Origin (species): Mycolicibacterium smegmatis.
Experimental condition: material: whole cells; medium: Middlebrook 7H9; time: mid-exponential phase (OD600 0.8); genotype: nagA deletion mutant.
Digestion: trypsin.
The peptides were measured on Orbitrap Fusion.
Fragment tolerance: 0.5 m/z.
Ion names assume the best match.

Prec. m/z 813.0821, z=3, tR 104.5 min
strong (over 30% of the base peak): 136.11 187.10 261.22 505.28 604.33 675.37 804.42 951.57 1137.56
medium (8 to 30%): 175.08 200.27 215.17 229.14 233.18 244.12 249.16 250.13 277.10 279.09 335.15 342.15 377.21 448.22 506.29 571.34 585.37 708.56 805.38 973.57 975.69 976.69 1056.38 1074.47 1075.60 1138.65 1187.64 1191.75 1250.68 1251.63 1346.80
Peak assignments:
- 175.08: y1 +R
- 377.21: y3 +CV
- 448.22: y4 +A
- 505.28: y5 +G
- 604.33: y6 +V
- 675.37: y7 +A
- 804.42: y8 +E
- 951.57: y9 +F
- 1137.56: y11 +DA
- 1250.68: y12 +I
- 975.69: y18^2
- 215.17: b2 +LT
- 973.57: b9
- 1074.47: b10 +T
- 1187.64: b11 +I
- 708.56: b13^2 +ID
- 585.37: b11-H2O^2
- 187.10: a2
- 506.29: y5 M+1
- 805.38: y8 M+1
- 1138.65: y11 M+1
- 1251.63: y12 M+1
Call: LTDGTEKEVTIIDAFEAVGACVR
Match confidence: 99%
Matched intensity: 64%
From protein: Dihydroxy-acid dehydratase (ilvD, I7FCR6)
Position in protein: 166-188
Organism: Mycolicibacterium smegmatis